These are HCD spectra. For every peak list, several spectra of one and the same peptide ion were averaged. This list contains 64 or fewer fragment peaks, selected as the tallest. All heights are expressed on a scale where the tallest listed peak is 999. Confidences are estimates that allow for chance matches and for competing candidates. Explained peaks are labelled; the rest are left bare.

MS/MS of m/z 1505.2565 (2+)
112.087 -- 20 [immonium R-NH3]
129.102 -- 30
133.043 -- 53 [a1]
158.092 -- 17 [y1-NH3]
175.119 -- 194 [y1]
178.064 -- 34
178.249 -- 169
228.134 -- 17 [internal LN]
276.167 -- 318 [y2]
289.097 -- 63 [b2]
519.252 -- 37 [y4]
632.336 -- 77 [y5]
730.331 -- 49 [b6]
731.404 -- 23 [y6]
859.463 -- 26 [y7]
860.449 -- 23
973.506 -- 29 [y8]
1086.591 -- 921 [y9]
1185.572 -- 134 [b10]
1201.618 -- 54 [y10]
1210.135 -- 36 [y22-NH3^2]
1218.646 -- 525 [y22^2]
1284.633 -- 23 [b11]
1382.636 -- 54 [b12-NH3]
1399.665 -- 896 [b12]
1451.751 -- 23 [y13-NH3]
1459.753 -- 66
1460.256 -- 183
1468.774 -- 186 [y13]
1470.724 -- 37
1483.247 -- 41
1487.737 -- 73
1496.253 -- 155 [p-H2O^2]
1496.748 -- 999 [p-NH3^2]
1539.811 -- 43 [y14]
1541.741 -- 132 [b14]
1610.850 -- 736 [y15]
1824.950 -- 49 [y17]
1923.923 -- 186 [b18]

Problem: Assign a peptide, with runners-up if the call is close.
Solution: C[Carbamidomethyl]QLGDRLNVEVDAAPAVDLNQVLNETR
Estimated probability: 0.99

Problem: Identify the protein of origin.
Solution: Keratin, type I cuticular Ha3-II (KRT33B, Q14525), residues 203 to 229.